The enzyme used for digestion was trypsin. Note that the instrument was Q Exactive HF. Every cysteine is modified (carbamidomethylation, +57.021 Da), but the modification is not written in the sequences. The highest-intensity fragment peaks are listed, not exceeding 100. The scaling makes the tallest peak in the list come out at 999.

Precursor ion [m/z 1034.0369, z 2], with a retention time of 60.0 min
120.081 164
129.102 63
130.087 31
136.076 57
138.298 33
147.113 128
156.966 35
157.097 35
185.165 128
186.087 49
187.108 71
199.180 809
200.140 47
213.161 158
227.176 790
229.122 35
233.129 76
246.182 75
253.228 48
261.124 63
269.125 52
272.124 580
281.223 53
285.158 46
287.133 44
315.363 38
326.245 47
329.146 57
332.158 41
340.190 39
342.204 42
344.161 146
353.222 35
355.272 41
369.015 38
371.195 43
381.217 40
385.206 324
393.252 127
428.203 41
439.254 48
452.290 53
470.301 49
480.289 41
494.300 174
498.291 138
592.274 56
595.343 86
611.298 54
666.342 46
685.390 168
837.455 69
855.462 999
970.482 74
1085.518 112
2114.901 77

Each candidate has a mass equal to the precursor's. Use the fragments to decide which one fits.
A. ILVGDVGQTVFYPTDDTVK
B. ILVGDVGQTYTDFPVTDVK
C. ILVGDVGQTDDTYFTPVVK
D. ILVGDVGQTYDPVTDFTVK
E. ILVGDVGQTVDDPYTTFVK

E, sequence ILVGDVGQTVDDPYTTFVK.

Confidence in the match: 99%
Peak assignments: imm F 120.081, y(1)-H2O 129.102, y(1)-NH3 130.087, imm Y 136.076, y(1) 147.113, VG internal 157.097, LV-CO internal 185.165, GQ internal 186.087, a(2) 199.180, LV internal 213.161, b(2) 227.176, PY-CO internal 233.129, y(2) 246.182, PY internal 261.124, GQT-H2O internal 269.125, VGD internal 272.124, VGQ internal 285.158, GQT internal 287.133, b(3) 326.245, GDVG internal 329.146, VGDV internal 371.195, LVGD internal 385.206, y(3) 393.252, a(5) 470.301, b(5)-H2O 480.289, y(4) 494.300, b(5) 498.291, y(5) 595.343, y(7)-H2O 837.455, y(7) 855.462, y(8) 970.482, y(9) 1085.518